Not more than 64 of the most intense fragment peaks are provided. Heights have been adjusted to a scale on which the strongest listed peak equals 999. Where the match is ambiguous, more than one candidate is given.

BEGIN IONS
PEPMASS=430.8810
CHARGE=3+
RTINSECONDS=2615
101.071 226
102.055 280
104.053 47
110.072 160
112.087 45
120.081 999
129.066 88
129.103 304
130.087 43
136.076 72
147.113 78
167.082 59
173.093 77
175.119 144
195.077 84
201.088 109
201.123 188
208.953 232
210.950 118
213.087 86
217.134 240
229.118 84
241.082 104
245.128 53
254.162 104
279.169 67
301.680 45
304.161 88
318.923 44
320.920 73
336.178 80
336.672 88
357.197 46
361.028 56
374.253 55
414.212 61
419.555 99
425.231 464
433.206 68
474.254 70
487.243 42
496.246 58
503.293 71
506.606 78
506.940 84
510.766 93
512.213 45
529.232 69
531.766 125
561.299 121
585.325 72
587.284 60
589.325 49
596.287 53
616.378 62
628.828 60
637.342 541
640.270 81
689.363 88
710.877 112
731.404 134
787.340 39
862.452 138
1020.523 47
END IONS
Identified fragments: 102.06 immonium E; 104.05 immonium M; 112.09 immonium R-NH3; 175.12 y1; 201.12 a2; 229.12 b2; 357.20 y6-H2O 2+; 374.25 y3; 487.24 y8-H2O 2+; 496.25 y8 2+; 503.29 y4; 531.77 y9 2+; 587.28 y10-H2O 2+; 596.29 y10 2+; 616.38 y5; 731.40 y6; 862.45 y7
Candidate peptides:
- VEAEMDLEAKR 0.90
PTMs: none
Chemical formula: C53H91N15O20S
Theoretical neutral mass: 1289.6286 Da
Precursor error: -5.7 ppm
Intensity explained: 21%
Bonds covered: 9 of 10
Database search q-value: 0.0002
Precursor neutral mass: 1289.621 Da
Stretches of unproven order: A9-K10

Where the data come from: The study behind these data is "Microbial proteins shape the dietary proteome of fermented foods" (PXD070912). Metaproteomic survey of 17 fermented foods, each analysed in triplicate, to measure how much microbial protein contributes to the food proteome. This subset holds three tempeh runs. Sample conditions: material: tempeh; extract: SDS lysate, S-Trap tryptic peptides. The proteins were cleaved with trypsin. The spectra come from Orbitrap Exploris 480, and fragmentation was by HCD.